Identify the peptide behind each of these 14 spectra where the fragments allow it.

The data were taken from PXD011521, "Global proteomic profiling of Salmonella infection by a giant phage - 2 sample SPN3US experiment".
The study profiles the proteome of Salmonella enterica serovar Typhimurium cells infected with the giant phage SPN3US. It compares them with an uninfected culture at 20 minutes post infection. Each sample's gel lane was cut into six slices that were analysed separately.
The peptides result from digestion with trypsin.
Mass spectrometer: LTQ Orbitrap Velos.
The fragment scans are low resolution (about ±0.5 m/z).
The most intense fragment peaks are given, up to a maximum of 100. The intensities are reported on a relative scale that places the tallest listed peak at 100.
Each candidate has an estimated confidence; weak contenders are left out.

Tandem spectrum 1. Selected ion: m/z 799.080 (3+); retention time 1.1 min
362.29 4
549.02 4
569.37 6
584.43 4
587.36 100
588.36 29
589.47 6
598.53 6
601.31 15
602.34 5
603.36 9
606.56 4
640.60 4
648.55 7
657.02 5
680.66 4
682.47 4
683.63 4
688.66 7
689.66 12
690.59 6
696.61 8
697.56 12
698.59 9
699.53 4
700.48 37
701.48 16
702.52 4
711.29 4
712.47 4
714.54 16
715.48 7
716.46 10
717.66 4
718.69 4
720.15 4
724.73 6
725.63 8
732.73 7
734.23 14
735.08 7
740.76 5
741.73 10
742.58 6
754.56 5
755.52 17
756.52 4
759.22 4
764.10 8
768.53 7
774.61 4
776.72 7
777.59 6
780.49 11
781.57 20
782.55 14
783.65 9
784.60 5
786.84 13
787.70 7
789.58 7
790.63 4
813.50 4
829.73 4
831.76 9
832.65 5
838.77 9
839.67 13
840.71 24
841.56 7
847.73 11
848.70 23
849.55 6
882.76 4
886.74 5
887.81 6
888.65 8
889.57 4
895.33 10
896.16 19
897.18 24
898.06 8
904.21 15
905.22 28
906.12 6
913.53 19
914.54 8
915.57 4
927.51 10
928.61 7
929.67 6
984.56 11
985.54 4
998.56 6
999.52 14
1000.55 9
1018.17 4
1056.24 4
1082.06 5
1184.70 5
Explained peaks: 362.29 y4; 587.36 y6 +PQ; 700.48 y7 +I; 913.53 y9 +NV; 984.56 y10 +A; 1184.70 y12 +TV; 840.71 y17(2+); 716.46 b6; 848.70 b16(2+); 781.57 y8-H2O; 697.56 b13-H2O(2+); 839.67 b16-H2O(2+); 896.16 b17-H2O(2+); 905.22 b17(2+) or y18-H2O(2+); 588.36 y6 iso1; 701.48 y7 iso1; 717.66 b6 iso1; 914.54 y9 iso1; 985.54 y10 iso1
Suggested sequence: SQTVH[Oxidation]FQGNPVTVANVIPQAGSK
Confidence in the match: 50%
Other contenders: SQTVHFQGNP[Oxidation]VTVANVIPQAGSK 15%; something else 35%
Too few site-determining ions to place the modification firmly.

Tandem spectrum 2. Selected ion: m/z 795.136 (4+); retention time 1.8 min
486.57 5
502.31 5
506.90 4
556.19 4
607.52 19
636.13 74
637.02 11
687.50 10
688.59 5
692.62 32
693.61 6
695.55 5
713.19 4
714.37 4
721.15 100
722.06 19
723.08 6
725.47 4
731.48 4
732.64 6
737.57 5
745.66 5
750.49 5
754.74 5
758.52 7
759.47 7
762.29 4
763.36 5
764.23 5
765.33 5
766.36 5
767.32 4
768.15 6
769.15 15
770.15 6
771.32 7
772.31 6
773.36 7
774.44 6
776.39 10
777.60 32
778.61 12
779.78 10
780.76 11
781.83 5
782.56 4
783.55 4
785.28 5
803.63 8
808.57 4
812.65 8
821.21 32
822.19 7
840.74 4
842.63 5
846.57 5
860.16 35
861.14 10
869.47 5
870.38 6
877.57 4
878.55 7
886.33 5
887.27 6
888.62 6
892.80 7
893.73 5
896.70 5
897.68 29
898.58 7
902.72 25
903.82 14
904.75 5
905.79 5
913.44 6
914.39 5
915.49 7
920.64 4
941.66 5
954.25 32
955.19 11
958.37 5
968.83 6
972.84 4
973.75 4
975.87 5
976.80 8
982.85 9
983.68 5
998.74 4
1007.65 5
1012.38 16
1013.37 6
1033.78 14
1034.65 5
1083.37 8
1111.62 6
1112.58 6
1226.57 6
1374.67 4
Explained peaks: 808.57 y8; 607.52 y11(2+) +EIY; 636.13 y12(2+) +G; 692.62 y13(2+) +L; 721.15 y14(2+) +G; 777.60 y15(2+) +L; 821.21 y16(2+) +S; 902.72 y17(2+) +Y; 1033.78 y19(2+) +DF; 502.31 b5; 714.37 b7 +PD; 1112.58 b11; 1374.67 b13 +DF; 954.25 b18(2+); 982.85 b19(2+) +G
Suggested sequence: TDGLDPDQ[Deamidated]AVVDFYSLGLGEIYPIAASHGR
Confidence in the match: 80%
Other contenders: TDGLDPDQAVVDFYSLGLGEIYPIAASHGR selected as M+1 5%; something else 15%

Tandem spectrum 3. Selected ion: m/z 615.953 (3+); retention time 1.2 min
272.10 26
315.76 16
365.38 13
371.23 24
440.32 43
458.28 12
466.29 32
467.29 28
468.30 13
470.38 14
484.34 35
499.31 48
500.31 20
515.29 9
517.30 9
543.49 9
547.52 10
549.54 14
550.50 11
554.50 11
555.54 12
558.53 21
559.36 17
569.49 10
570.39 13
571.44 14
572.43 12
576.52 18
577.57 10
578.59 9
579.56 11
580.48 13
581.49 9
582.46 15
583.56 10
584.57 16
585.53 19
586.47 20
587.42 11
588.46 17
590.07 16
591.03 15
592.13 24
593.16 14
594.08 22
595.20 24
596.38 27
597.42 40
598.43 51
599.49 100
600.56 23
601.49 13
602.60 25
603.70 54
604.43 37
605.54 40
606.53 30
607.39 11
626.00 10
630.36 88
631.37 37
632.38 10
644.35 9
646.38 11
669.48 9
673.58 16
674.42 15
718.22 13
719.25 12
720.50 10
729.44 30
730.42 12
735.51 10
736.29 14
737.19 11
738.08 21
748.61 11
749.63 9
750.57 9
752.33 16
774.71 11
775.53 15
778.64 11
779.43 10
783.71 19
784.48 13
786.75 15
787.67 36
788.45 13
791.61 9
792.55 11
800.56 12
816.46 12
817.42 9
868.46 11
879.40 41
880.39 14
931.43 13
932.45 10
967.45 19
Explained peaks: 272.10 y2 +PR; 371.23 y3 +V; 499.31 y4 +Q; 630.36 y5 +M; 729.44 y6 +V; 816.46 y7 +S; 931.43 y8 +N[Deamidated]; 466.29 y8(2+); 752.33 b6; 787.67 b13(2+); 500.31 y4 iso1; 631.37 y5 iso1; 730.42 y6 iso1
Suggested sequence: LM[Oxidation]TEFNYN[Deamidated]SVMQVPR
Confidence in the match: 75%
Other contenders: LM[Oxidation]TEFNYNSVMQ[Deamidated]VPR 10%; something else 15%
Too few site-determining ions to place the modification firmly.

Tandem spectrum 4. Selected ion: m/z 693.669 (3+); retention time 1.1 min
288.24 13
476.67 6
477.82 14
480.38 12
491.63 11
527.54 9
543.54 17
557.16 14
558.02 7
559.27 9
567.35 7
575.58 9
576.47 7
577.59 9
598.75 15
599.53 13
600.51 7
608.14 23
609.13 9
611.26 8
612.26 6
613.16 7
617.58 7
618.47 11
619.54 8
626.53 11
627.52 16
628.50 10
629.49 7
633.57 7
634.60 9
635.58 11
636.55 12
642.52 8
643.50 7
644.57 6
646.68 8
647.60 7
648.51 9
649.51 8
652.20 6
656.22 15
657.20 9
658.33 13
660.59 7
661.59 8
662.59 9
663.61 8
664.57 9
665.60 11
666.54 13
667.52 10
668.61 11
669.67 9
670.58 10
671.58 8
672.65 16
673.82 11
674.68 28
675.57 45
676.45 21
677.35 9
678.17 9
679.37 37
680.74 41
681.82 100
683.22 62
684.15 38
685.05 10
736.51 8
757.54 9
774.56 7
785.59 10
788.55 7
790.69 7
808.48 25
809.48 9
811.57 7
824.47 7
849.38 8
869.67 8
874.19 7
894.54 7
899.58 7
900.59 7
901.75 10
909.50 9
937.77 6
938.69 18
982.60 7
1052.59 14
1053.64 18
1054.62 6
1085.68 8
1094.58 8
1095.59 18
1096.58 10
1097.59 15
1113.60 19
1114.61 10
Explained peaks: 480.38 y4; 608.14 y5 +Q; 679.37 y6 +A; 808.48 y7 +E; 909.50 y8 +T; 1097.59 y10 +ST; 658.33 b5; 982.60 b8 +NPL; 636.55 b11(2+) +STT; 736.51 b13(2+) +EA; 874.19 b15(2+) +QF; 938.69 b16(2+) +E; 609.13 y5 iso1; 809.48 y7 iso1
Suggested sequence: YIEVH[Oxidation]NPLSTTEAQFEGK
Confidence in the match: 45%
Other contenders: YIEVHNP[Oxidation]LSTTEAQFEGK 20%; something else 35%
Too few site-determining ions to place the modification firmly.

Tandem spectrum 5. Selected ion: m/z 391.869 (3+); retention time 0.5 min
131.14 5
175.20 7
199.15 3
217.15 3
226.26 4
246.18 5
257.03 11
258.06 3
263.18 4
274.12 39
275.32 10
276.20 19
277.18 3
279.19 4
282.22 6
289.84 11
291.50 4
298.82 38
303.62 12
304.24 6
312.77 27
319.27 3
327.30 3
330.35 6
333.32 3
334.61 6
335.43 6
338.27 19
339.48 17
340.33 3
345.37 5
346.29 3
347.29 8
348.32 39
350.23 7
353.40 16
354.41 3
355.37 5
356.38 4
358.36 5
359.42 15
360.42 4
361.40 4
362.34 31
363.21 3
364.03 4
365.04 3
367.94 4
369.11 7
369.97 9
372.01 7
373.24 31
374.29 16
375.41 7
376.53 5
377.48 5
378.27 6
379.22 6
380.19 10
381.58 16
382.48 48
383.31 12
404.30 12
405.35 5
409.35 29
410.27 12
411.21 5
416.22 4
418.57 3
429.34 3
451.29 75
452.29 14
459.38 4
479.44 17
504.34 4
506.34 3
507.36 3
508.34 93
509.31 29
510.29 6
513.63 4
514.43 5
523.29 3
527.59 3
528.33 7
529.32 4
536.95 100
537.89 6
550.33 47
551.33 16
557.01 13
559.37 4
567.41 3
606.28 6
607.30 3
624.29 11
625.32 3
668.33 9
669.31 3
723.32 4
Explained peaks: 175.20 y1 +R; 338.27 y2 +Y; 451.29 y3 +I; 550.33 y4 +V; 382.48 y6(2+) +NV; 479.44 y8(2+) +GH; 536.95 y9(2+) +N[Deamidated]; 217.15 b2 +TN[Deamidated]; 274.12 b3 +G; 624.29 b6 +HNV; 312.77 b6(2+); 723.32 b7 +V; 362.34 b7(2+); 257.03 b3-NH3; 303.62 b6-H2O(2+); 353.40 b7-H2O(2+); 452.29 y3 iso1; 551.33 y4 iso1; 625.32 b6 iso1
Suggested sequence: TN[Deamidated]GHNVVIYR
Confidence in the match: 98%

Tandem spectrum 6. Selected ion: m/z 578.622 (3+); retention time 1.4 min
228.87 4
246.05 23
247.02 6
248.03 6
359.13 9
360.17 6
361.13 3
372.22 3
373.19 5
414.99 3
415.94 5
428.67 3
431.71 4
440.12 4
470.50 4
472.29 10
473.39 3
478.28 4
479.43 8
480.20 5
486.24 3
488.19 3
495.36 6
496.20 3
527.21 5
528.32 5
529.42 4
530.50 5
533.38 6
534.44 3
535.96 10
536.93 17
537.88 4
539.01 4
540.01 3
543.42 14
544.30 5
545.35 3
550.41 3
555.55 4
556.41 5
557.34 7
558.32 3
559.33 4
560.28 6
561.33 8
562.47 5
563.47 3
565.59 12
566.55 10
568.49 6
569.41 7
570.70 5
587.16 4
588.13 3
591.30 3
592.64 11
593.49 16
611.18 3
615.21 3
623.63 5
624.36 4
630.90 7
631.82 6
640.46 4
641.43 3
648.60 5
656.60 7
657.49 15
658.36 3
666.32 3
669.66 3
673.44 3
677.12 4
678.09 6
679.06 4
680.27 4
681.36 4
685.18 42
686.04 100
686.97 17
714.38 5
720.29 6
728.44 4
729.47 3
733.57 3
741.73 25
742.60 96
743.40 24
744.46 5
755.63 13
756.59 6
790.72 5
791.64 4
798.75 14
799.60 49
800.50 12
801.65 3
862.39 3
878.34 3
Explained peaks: -
Suggested sequence: unassigned

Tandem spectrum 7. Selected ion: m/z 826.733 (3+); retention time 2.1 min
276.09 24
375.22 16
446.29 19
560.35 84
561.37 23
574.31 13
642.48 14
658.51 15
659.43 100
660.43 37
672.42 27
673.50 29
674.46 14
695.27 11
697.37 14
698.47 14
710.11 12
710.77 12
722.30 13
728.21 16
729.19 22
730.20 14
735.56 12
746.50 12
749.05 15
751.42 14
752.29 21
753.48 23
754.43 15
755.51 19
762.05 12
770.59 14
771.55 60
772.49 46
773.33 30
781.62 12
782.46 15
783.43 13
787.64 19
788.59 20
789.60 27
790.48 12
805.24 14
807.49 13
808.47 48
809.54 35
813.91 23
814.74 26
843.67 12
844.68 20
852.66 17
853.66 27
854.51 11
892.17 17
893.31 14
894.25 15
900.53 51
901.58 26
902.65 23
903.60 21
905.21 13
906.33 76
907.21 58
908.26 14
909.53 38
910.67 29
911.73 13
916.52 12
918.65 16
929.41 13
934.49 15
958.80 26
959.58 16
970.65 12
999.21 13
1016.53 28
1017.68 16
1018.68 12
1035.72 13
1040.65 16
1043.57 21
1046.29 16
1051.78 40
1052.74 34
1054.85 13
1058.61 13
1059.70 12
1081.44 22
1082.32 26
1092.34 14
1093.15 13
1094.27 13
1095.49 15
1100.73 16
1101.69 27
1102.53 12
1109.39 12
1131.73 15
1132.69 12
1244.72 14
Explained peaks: 375.22 y3 +VTR; 446.29 y4 +A; 561.37 y5 +D; 660.43 y6 +V; 746.50 y14(2+); 1082.32 y21(2+); 672.42 b7; 771.55 b8 +V; 900.53 b9 +E; 1058.61 b11 +SA; 1244.72 b13 +GE; 853.66 b17(2+); 755.51 y7-H2O; 753.48 b8-H2O; 673.50 b14(2+) or y12-H2O(2+); 901.58 b9 iso1
Suggested sequence: VDTGSVLVESAGETMN[Deamidated]NIVDAVTR
Confidence in the match: 50%
Other contenders: VDTGSVLVESAGETMNNIVDAVTR selected as M+1 25%; VDTGSVLVESAGETMNN[Deamidated]IVDAVTR 20%

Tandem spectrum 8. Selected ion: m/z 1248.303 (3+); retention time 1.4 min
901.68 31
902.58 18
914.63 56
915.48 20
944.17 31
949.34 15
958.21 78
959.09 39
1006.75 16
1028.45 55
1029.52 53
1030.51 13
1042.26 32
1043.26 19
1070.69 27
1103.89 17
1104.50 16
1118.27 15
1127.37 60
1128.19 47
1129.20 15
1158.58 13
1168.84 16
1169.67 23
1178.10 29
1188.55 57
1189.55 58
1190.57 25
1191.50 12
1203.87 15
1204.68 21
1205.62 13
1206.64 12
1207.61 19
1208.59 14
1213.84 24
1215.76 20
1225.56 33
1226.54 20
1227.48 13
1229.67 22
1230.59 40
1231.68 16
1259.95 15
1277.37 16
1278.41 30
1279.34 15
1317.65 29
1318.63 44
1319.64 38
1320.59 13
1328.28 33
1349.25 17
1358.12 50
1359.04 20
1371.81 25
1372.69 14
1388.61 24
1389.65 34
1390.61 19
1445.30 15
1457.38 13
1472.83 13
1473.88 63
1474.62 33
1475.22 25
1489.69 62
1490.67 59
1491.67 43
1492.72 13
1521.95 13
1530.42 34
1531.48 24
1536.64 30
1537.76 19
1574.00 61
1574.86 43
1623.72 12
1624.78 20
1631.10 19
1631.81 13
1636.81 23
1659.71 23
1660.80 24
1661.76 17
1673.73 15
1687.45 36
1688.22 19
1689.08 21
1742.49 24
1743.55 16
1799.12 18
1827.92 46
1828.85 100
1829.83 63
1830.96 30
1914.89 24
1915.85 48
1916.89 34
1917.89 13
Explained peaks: 1029.52 y9; 1189.55 y10 +C[Carbamidomethyl]; 1318.63 y11 +E; 1389.65 y12 +A; 1490.67 y13 +T; 1660.80 y15 +GI; 1828.85 y17 +PA; 1104.50 y20(2+) +HQL; 1328.28 y24(2+); 1371.81 y25(2+) +S; 1445.30 y26(2+) +F; 1473.88 y27(2+) +G; 1530.42 y28(2+) +L; 1574.00 y29(2+) +S; 1687.45 y31(2+) +NL; 1225.56 b12; 1536.64 b15 +PVD; 1673.73 b16 +H; 901.68 b17(2+) +Q; 1914.89 b18 +L; 958.21 b18(2+); 1006.75 b19(2+) +P; 1042.26 b20(2+) +A; 1070.69 b21(2+) +G; 1127.37 b22(2+) +I; 1178.10 b23(2+) +T; 1358.12 b26(2+) +AEC[Carbamidomethyl]; 1742.49 b33(2+); 1799.12 b34(2+) +L; 1207.61 b12-H2O; 1030.51 y9 iso1; 1190.57 y10 iso1; 1226.54 b12 iso1; 1319.64 y11 iso1; 1390.61 y12 iso1; 1491.67 y13 iso1; 1537.76 b15 iso1; 1661.76 y15 iso1; 1829.83 y17 iso1
Suggested sequence: GNVVNLSLGFSHPVDHQLPAGITAEC[Carbamidomethyl]PTQ[Deamidated]TEIVLK
Confidence in the match: 40%
Other contenders: GNVVNLSLGFSHPVDHQ[Deamidated]LPAGITAEC[Carbamidomethyl]PTQTEIVLK 35%; something else 25%
Too few site-determining ions to place the modification firmly.

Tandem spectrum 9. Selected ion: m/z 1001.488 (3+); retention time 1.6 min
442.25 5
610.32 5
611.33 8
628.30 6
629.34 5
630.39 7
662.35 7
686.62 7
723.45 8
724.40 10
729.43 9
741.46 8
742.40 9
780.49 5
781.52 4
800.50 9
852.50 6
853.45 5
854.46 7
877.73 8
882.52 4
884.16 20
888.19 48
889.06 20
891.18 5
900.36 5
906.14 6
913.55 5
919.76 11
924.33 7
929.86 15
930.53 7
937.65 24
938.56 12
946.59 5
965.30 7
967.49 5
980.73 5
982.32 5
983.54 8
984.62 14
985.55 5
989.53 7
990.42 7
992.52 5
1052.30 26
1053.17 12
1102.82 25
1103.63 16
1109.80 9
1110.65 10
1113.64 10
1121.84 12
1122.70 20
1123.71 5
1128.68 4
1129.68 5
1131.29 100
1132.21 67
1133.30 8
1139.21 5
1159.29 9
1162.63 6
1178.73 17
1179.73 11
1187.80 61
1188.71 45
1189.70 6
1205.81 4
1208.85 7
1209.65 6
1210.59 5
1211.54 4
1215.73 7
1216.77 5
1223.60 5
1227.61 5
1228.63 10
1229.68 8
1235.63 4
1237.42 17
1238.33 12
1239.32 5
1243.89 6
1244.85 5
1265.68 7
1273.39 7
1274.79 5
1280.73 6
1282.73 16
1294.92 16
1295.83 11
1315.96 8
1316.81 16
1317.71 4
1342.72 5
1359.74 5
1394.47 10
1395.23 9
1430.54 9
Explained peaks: 852.50 y7; 967.49 y8 +D; 1342.72 y11 +EVF; 888.19 y15(2+); 937.65 y16(2+) +V; 1052.30 y18(2+) +TQ; 1102.82 y19(2+) +T; 1131.29 y20(2+) +G; 1187.80 y21(2+) +L; 1237.42 y22(2+) +V; 1294.92 y23(2+) +D; 1394.47 y25(2+) +AQ; 929.86 y25(3+); 628.30 b6; 741.46 b7 +L; 1128.68 b11; 1227.61 b12 +V; 630.39 y5-H2O; 1178.73 y21-H2O(2+); 610.32 b6-H2O; 611.33 b6-NH3; 723.45 b7-H2O; 724.40 b7-NH3; 780.49 b8-H2O; 983.54 b10-NH3; 1110.65 b11-H2O; 729.43 y12(2+) or y19-H2O(3+)
Suggested sequence: TLAQDVLGTTQVPYGDEVFDFGKPFEK selected as M+1
Confidence in the match: 40%
Other contenders: TLAQDVLGTTQ[Deamidated]VPYGDEVFDFGKPFEK 35%; something else 25%
The extra dalton could be deamidation or an isotope peak.

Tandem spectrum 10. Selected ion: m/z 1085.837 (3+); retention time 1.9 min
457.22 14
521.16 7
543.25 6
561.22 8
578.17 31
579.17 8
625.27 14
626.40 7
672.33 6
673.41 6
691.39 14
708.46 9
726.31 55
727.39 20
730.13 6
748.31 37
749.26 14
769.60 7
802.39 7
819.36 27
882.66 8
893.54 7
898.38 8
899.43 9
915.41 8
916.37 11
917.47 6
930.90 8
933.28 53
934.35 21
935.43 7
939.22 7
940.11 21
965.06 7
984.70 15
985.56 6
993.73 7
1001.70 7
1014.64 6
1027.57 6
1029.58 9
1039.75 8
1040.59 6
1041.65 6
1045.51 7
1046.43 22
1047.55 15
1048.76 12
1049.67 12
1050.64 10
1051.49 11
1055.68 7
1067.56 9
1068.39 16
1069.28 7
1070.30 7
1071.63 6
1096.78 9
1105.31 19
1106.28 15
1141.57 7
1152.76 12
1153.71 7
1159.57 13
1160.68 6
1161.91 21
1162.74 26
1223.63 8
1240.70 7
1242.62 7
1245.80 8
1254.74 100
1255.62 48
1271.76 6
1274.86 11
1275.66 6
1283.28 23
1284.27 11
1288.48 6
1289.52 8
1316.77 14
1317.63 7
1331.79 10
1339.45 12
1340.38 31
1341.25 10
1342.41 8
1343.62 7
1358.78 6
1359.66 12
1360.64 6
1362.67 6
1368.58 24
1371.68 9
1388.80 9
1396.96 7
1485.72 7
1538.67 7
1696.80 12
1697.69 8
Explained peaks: 521.16 y5; 578.17 y6 +G; 691.39 y7 +L; 748.31 y8 +G; 819.36 y9 +A; 933.28 y10 +N; 1046.43 y11 +L; 1159.57 y12 +L; 1288.48 y13 +E; 1359.66 y14 +A; 457.22 b5; 625.27 b7 +PA; 726.31 b8 +T; 1051.49 b11 +PQ[Deamidated]V; 1223.63 b13 +TA; 1538.67 b16 +EDA; 1696.80 b18 +SA; 984.70 b21(2+) +SLA; 1161.91 b24(2+) +ELL; 1254.74 b26(2+) +NA; 1283.28 b27(2+) +G; 1368.58 b29(2+) +LG; 561.22 y6-NH3; 802.39 y9-NH3; 915.41 y10-H2O; 916.37 y10-NH3; 1141.57 y12-H2O; 940.11 b20-H2O(2+); 579.17 y6 iso1; 626.40 b7 iso1; 727.39 b8 iso1; 749.26 y8 iso1; 917.47 y10-NH3 iso1; 1047.55 y11 iso1; 1160.68 y12 iso1; 1360.64 y14 iso1; 1697.69 b18 iso1
Suggested sequence: AAGEQPATPQ[Deamidated]VTAEDASASLAELLNAGLGGSDNE
Confidence in the match: 90%

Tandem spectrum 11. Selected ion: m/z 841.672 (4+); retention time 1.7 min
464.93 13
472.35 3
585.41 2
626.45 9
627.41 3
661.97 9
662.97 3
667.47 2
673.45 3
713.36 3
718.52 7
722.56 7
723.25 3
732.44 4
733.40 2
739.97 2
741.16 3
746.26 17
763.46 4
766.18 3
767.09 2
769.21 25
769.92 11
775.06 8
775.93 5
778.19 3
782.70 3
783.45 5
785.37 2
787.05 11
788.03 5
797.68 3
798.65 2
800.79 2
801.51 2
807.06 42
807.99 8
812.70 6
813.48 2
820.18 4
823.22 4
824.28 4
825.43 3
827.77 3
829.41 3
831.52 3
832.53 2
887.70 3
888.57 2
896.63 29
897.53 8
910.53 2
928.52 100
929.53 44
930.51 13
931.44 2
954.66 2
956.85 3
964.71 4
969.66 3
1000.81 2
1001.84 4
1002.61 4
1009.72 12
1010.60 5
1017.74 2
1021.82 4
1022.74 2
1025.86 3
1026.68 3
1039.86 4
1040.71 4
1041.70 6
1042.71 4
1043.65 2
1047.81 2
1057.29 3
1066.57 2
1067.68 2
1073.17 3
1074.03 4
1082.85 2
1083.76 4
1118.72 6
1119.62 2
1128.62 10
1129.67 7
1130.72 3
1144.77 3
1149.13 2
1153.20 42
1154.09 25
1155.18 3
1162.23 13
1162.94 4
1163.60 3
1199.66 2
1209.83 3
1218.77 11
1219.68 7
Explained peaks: 732.44 y6; 831.52 y7 +V; 928.52 y8 +P; 464.93 y8(2+); 1041.70 y9 +L; 1128.62 y10 +S; 1199.66 y11 +A; 787.05 y14(2+) +PEF; 1066.57 b9; 626.45 b11(2+) +NA; 661.97 b12(2+) +A; 896.63 b16(2+); 1009.72 b18(2+) +PE; 746.26 b20(3+) +FA; 1162.23 b21(2+) +S; 1218.77 b22(2+) +L; 1153.20 b21-H2O(2+); 733.40 y6 iso1; 929.53 y8 iso1; 1042.71 y9 iso1; 1129.67 y10 iso1
Suggested sequence: HHQTYVN[Deamidated]NANAALENLPEFASLPVEELITK
Confidence in the match: 35%
Other contenders: HHQTYVNN[Deamidated]ANAALENLPEFASLPVEELITK 35%; HHQ[Deamidated]TYVNNANAALENLPEFASLPVEELITK 15%; HHQTYVNNAN[Deamidated]AALENLPEFASLPVEELITK 15%
Too few site-determining ions to place the modification firmly.

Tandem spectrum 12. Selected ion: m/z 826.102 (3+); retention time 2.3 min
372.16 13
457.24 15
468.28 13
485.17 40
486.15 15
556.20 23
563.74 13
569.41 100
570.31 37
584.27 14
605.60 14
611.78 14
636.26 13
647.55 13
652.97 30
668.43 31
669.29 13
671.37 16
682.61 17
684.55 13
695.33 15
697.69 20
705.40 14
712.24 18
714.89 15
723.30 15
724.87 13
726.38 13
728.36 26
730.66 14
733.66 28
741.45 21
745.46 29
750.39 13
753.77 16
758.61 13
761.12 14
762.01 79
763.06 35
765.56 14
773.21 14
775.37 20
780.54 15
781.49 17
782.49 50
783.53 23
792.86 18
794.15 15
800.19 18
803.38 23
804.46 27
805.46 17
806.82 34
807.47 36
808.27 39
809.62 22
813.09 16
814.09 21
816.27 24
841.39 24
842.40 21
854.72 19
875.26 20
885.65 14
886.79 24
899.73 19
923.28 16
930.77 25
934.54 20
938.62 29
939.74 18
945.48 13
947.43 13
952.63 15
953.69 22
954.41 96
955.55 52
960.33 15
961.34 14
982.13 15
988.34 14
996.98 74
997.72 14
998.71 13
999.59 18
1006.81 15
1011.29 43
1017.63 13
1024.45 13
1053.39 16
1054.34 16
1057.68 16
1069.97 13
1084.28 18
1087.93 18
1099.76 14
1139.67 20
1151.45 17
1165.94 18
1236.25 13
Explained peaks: 569.41 y5; 668.43 y6 +V; 782.49 y7 +N; 938.62 y9 +GV; 733.66 y14(2+); 762.01 y15(2+) +G; 875.26 y17(2+) +II; 996.98 y20(2+) +ADG; 1053.39 y21(2+) +I; 372.16 b3 +C[Pyro-carbamidomethyl]DL; 485.17 b4 +I; 556.20 b5 +A; 728.36 b7 +DG; 841.39 b8 +I; 954.41 b9 +I; 486.15 b4 iso1; 570.31 y5 iso1; 669.29 y6 iso1; 783.53 y7 iso1; 939.74 y9 iso1; 955.55 b9 iso1
Suggested sequence: C[Pyro-carbamidomethyl]DLIADGIIGAVEEVGVNVPVVVR
Confidence in the match: 70%
Other contenders: something else 30%

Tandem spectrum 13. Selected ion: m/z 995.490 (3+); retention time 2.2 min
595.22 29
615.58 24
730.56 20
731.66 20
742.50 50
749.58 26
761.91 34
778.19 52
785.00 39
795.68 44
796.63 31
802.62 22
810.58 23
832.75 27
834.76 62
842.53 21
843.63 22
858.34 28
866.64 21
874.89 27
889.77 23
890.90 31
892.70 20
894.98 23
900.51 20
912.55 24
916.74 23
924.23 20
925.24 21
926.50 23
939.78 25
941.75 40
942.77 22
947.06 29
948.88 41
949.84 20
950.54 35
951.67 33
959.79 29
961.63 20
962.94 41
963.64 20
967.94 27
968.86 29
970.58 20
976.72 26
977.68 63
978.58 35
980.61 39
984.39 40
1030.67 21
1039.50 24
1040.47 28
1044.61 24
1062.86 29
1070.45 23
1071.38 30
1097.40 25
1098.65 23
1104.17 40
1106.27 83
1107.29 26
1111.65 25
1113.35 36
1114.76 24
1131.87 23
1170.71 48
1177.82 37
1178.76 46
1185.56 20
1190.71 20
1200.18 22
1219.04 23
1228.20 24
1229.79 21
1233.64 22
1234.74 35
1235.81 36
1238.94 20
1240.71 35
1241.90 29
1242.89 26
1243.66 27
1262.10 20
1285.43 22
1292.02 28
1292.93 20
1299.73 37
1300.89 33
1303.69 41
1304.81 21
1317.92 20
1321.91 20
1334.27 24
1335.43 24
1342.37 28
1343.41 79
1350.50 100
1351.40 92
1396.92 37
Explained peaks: -
Suggested sequence: not identified

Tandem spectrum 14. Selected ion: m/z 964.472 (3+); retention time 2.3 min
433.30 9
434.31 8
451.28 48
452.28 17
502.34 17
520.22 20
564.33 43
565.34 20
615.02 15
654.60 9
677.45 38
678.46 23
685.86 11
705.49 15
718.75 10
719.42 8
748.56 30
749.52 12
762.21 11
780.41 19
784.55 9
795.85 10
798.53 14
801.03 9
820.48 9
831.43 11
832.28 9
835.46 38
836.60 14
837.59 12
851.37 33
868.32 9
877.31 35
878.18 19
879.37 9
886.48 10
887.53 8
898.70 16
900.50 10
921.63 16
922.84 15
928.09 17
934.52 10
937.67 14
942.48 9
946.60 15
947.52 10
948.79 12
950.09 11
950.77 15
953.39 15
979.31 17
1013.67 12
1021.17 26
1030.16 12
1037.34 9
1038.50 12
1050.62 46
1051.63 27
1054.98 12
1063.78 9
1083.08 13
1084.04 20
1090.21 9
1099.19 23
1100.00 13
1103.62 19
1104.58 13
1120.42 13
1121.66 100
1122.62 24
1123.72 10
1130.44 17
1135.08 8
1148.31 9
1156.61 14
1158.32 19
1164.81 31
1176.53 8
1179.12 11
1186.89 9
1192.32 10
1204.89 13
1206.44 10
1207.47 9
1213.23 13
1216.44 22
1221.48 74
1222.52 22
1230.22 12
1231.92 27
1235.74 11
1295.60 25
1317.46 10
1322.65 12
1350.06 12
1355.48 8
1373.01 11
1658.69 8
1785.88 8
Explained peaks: 451.28 y3 +FER; 564.33 y4 +L; 677.45 y5 +L; 748.56 y6 +A; 835.46 y7 +S; 1050.62 y9 +NT; 1121.66 y10 +A; 928.09 y17(2+); 1021.17 y19(2+) +GE; 1130.44 y21(2+) +M[Oxidation]A; 1186.89 y22(2+) +L; 1230.22 y23(2+) +S; 520.22 b4; 780.41 b6 +LM[Oxidation]; 851.37 b7 +A; 921.63 b17(2+); 1164.81 b22(2+); 1221.48 b23(2+) +L; 1103.62 y10-H2O; 1099.19 b21-H2O(2+); 433.30 b3 or y3-H2O; 877.31 y16(2+) or b16-H2O(2+); 452.28 y3 iso1; 565.34 y4 iso1; 749.52 y6 iso1; 836.60 y7 iso1; 1051.63 y9 iso1; 1122.62 y10 iso1
Suggested sequence: [Acetyl]-DFQSLM[Oxidation]AGETSFLATLANTSALLFER
Confidence in the match: 85%
Other contenders: something else 15%